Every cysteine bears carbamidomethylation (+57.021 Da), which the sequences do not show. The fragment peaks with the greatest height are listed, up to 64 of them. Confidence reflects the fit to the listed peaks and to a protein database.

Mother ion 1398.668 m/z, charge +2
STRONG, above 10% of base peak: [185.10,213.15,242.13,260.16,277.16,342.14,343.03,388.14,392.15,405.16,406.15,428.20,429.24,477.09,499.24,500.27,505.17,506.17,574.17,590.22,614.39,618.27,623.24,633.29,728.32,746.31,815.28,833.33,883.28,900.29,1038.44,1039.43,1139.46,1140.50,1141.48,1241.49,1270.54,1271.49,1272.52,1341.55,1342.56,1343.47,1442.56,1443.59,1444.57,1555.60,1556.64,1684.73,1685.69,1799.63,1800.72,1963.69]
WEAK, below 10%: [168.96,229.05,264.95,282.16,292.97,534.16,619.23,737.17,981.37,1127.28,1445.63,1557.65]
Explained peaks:
y2+ 260.16
y4+ 428.20
y5+ 499.24
y6+ 614.39
y11+ 1039.43
y12+ 1140.50
y13+ 1271.49
y14+ 1342.56
y15+ 1443.59
y16+ 1556.64
y17+ 1685.69
y18+ 1800.72
y19+ 1963.69
b2+ 213.15
b3+ 342.14
b4+ 505.17
b5+ 618.27
b6+ 746.31
b7+ 833.33
y2-H2O+ 242.13
b6-H2O+ 728.32
b7-H2O+ 815.28
a2+ 185.10
a5+ 590.22
y4+ 13C 429.24
y5+ 13C 500.27
b4+ 13C 506.17
b5+ 13C 619.23
y12+ 13C 1141.48
y13+ 13C 1272.52
y14+ 13C 1343.47
y15+ 13C 1444.57
y16+ 13C 1557.65
Top candidate: IVEYLQSYDEITAMTGDGVN[-17.0265]DAPALK (prob. 30%)

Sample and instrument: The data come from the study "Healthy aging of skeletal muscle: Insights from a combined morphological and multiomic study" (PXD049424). Species: Homo sapiens. Proteolytic enzyme: trypsin. Setup: Orbitrap Fusion Lumos, HCD. The fragment scans are low resolution (about ±0.5 m/z).